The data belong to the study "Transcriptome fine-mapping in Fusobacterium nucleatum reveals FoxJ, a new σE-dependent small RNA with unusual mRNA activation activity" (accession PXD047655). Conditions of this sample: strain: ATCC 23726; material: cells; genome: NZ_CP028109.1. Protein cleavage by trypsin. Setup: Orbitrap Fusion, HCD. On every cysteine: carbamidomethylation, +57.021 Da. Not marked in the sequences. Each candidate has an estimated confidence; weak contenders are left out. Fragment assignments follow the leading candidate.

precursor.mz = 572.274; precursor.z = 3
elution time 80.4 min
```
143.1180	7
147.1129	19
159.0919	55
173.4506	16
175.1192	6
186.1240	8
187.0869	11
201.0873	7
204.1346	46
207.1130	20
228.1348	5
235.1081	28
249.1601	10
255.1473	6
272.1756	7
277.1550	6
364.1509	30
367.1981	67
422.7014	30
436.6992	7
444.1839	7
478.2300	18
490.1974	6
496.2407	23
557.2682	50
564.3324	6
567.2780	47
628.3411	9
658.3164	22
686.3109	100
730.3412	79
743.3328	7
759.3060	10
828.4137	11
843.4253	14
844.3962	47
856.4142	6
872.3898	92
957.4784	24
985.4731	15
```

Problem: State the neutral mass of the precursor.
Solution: By the relation M = (m/z − 1.00728) × 3, M is 1713.800 Da.

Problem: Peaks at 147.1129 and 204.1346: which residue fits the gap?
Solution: The observed gap, 57.0217, agrees with the residue mass of glycine (G), 57.0215.

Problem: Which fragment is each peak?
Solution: a2 at 143.1180; y1 at 147.1129; Imm-W at 159.0919; y2-H2O at 186.1240; int AE at 201.0873; y2 at 204.1346; int YA-CO at 207.1130; int YA at 235.1081; int IY-CO at 249.1601; int IY at 277.1550; int YAE at 364.1509; y3 at 367.1981; b7 2+ at 436.6992; int GRDD at 444.1839; y4-H2O at 478.2300; y4 at 496.2407; b5 at 557.2682; y5 at 567.2780; a6 at 658.3164; b6 at 686.3109; y6 at 730.3412; y7 at 843.4253; a7 at 844.3962; b7 at 872.3898; a8 at 957.4784; b8 at 985.4731

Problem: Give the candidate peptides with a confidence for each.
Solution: LGRDDEWIYAEYGK (firm)

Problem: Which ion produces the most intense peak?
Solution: It is b6 at m/z 686.3109: the first 6 residues (LGRDDE), charge 1+.

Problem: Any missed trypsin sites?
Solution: Missed cleavages: 1; C-terminal to R3.